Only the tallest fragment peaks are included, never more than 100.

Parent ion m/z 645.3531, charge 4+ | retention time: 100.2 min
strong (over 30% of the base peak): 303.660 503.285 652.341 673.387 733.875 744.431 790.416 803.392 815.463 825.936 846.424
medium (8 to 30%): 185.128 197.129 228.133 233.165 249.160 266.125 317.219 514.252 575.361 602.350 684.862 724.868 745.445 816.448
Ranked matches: {"HQVIPDRIEAGSYIALAAAVGEGIK": "90%"}
Error: -3.2 ppm
Explained intensity: 67%
Bond coverage: 11 of 24
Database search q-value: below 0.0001
From protein: UDP-N-acetylglucosamine 1-carboxyvinyltransferase 2 (murA2, Q8DT24)
Taxon: Streptococcus mutans
Order not shown by the fragments: H1-Q2, V3-S12, G21-E22, G23-K25
Fragment ions: y3 = 317.219, y5 = 503.285, y6 = 602.350, y7 = 673.387, y8 = 744.431, y9 = 815.463, b2 = 266.125, b12(2+) = 652.341, b13(2+) = 733.875, b14(2+) = 790.416, b15(2+) = 825.936, b13-18(2+) = 724.868, int. IA = 185.128, int. QV = 228.133

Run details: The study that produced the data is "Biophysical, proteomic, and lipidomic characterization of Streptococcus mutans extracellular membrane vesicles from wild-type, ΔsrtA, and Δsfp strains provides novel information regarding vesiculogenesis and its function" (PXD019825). The sample was sourced from Streptococcus mutans serotype C. Recorded for this sample: material: cytoplasmic membrane; medium: Terleckyj defined medium; genotype: wild type. Proteins were subjected to digestion with trypsin. Acquired on Q Exactive HF.